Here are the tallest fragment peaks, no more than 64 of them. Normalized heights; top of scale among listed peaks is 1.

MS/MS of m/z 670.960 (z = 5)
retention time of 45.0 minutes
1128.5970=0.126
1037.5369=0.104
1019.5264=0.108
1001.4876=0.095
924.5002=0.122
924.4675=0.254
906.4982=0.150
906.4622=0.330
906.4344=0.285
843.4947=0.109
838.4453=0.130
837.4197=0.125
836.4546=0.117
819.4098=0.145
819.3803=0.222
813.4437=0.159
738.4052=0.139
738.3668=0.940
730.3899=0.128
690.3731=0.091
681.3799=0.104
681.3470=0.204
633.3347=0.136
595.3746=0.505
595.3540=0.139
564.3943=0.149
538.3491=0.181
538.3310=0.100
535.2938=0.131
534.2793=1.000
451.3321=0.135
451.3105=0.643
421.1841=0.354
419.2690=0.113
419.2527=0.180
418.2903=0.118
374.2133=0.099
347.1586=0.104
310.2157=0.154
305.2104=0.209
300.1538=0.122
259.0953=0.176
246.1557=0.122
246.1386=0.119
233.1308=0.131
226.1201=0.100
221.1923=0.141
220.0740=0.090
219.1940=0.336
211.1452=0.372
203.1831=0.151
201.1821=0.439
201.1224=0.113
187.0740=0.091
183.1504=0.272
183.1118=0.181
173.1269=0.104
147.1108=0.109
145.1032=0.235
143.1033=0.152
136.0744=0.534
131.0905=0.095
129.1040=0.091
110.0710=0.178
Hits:
* [+304.2054]-NDFGVSIYPLVPGHEIVGEVTEVGSK[+304.2054] - probable, 90%
Formula: C138[13C]14H240N36[15N]2O46
Explained intensity: 40%
Protein: mannitol dehydrogenase (Ahy_Scaffold1g107482, A0A444WW01)
Position in protein: 60-85
Observed mass: 3349.764 Da
Residues the ladder does not order: V5-S6, I7-V23
Matched peaks:
1128.5970=0.126 "?"
1037.5369=0.104 "?"
1019.5264=0.108 "?"
1001.4876=0.095 "?"
924.5002=0.122 "?"
924.4675=0.254 "b6"
906.4982=0.150 "?"
906.4622=0.330 "b6-H2O"
906.4344=0.285 "?"
843.4947=0.109 "?"
838.4453=0.130 "?"
837.4197=0.125 "?"
836.4546=0.117 "?"
819.4098=0.145 "?"
819.3803=0.222 "?"
813.4437=0.159 "?"
738.4052=0.139 "?"
738.3668=0.940 "b4"
730.3899=0.128 "?"
690.3731=0.091 "?"
681.3799=0.104 "?"
681.3470=0.204 "b3"
633.3347=0.136 "int. PGHEIV"
595.3746=0.505 "y3"
595.3540=0.139 "?"
564.3943=0.149 "?"
538.3491=0.181 "y2"
538.3310=0.100 "?"
535.2938=0.131 "?"
534.2793=1.000 "b2"
451.3321=0.135 "?"
451.3105=0.643 "y1"
421.1841=0.354 "?"
419.2690=0.113 "?"
419.2527=0.180 "b1"
418.2903=0.118 "?"
374.2133=0.099 "?"
347.1586=0.104 "?"
310.2157=0.154 "?"
305.2104=0.209 "tag ion"
300.1538=0.122 "?"
259.0953=0.176 "?"
246.1557=0.122 "?"
246.1386=0.119 "?"
233.1308=0.131 "?"
226.1201=0.100 "?"
221.1923=0.141 "?"
220.0740=0.090 "?"
219.1940=0.336 "?"
211.1452=0.372 "?"
203.1831=0.151 "?"
201.1821=0.439 "?"
201.1224=0.113 "?"
187.0740=0.091 "?"
183.1504=0.272 "?"
183.1118=0.181 "?"
173.1269=0.104 "?"
147.1108=0.109 "?"
145.1032=0.235 "?"
143.1033=0.152 "?"
136.0744=0.534 "immonium Y"
131.0905=0.095 "?"
129.1040=0.091 "?"
110.0710=0.178 "immonium H"

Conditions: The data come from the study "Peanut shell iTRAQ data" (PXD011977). Taxon: Arachis hypogaea. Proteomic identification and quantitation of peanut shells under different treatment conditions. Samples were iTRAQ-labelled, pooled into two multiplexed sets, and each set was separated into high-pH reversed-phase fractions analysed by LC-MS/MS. Cleavage enzyme: trypsin. These spectra were measured on TripleTOF 5600.